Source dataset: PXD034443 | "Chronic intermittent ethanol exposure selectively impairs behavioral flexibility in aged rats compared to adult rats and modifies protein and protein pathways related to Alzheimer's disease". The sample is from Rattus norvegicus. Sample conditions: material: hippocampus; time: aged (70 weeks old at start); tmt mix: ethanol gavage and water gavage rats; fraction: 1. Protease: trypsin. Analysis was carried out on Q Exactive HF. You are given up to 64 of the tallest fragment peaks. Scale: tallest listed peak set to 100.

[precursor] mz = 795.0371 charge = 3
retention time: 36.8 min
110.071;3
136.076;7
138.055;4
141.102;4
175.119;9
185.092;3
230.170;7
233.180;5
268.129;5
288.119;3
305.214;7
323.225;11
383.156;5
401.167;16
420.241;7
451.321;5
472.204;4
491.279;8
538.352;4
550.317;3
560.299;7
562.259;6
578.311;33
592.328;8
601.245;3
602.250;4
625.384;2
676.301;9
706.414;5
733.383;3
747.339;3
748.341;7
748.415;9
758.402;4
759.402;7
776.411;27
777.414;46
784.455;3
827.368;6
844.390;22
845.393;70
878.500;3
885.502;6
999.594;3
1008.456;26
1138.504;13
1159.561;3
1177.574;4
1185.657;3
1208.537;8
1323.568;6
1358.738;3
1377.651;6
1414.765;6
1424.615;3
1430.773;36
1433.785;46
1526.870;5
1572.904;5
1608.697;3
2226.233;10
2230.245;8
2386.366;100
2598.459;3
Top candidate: [+304.2071]-DASPTPSTDAEYPANGSGADR [highly likely, 90%]
Formula: C92[13C]7H152N26[15N]2O40
Calculated mass: 2382.0896 Da
Error: -0.1 ppm
Matched intensity: 27%
Cleavages seen: 9 of 20
Species: Rattus norvegicus
Residues the ladder does not order: P4-T5, P6-Y12, G16-D20
Peaks accounted for: 578.311 b3, 776.411 b5, 844.390 y9, 401.167 internal PSTD, 676.301 y7, 175.119 y1, 748.415 a5, 491.279 b2, 560.299 b3-H2O, 305.214 intact tag, 136.076 Imm-Y, 420.241 b1, 562.259 y6, 827.368 y9-NH3, 758.402 b5-H2O, 472.204 internal PSTDA, 747.339 y8, 601.245 internal PSTDAE, 288.119 internal TDA, 550.317 a3